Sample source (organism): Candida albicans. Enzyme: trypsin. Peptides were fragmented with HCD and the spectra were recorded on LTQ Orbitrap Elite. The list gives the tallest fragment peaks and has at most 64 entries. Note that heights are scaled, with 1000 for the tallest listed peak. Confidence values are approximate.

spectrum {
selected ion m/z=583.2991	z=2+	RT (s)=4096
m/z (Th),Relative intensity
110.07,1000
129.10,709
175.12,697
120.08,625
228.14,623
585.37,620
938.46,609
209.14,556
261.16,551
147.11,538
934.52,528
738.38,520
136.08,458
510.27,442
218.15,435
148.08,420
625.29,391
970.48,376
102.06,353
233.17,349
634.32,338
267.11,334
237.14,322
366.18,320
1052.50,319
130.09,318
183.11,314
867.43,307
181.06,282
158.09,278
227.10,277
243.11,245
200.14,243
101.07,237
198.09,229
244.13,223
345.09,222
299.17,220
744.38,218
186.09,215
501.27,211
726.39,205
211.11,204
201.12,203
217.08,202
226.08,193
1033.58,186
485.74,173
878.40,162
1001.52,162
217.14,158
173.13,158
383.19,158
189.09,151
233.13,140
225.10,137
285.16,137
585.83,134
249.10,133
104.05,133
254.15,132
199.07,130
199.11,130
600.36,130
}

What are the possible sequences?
{"INAELDTFSR": "99%"}

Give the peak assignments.
175.12 [y1+] | 120.08 [F immonium] | 228.14 [b2+] | 938.46 [y8+] | 738.38 [y6+] | 510.27 [y4+] | 625.29 [y5+] | 102.06 [E immonium] | 1052.50 [y9+] | 867.43 [y7+] | 158.09 [y1-NH3+] | 200.14 [a2+] | 299.17 [b3+] | 211.11 [b2-NH3+]

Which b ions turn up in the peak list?
b2 and b3.